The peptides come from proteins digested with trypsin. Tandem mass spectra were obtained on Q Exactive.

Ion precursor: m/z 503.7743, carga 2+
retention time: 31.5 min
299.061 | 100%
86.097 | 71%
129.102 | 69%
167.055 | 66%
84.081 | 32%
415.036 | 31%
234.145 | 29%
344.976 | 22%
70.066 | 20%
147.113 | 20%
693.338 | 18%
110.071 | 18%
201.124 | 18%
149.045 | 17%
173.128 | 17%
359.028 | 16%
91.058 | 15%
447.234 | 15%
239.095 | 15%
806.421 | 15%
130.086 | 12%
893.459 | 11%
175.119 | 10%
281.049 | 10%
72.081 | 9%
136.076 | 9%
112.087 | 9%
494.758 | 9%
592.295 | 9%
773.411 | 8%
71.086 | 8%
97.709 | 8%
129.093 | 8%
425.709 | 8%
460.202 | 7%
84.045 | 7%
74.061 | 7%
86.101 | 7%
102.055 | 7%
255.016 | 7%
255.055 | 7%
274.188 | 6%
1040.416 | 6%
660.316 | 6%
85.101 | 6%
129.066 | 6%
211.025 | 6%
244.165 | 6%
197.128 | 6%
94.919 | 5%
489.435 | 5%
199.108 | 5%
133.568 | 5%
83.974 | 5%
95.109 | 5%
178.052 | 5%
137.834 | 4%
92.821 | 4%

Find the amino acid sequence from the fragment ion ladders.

Precursor at m/z 503.7743 and 2+, hence neutral mass 1005.534 Da.

Series: y; read from: C-terminus; start: water plus a proton (19.018):
y1 147.113: +128.095 = K
y2 234.145: +87.032 = S
y(n) 592.295: +358.150 = a stretch of undetermined residues
y(n) 693.338: +101.043 = T
y(n) 806.421: +113.083 = L/I
y(n) 893.459: +87.038 = S
How far from the last y ion to MH+? 113.08 = L/I

Here is the b series, read from the N-terminus and starting from a proton (1.007):
b2 201.124: +200.117 = a gap consistent with L/I + S, or T + V
b(n) 773.411: +572.287 = a stretch of undetermined residues
Last b ion to MH+ minus water: 215.12 = a gap consistent with K + S

Putting the steps together: LSLT[358.150 Da]SK. This is not a full sequence. Mass does not tell L from I, so L stands for either.

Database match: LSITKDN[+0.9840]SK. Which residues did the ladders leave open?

KDN[+0.9840] weighs 358.149, for the gap of 358.150.
Peptide mass: 1005.534 Da (calculated).

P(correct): 0.98
Fragment ions: immonium T at 74.06, immonium K-17 at 84.08, immonium L/I at 86.10, y1-18 at 129.10, y1-17 at 130.09, y1 at 147.11, a2 at 173.13, b2 at 201.12, y2 at 234.15, y8(2+) at 447.23, int. TKDN[+0.9840] at 460.20, y5 at 592.30, y6 at 693.34, b7 at 773.41, y7 at 806.42, y8 at 893.46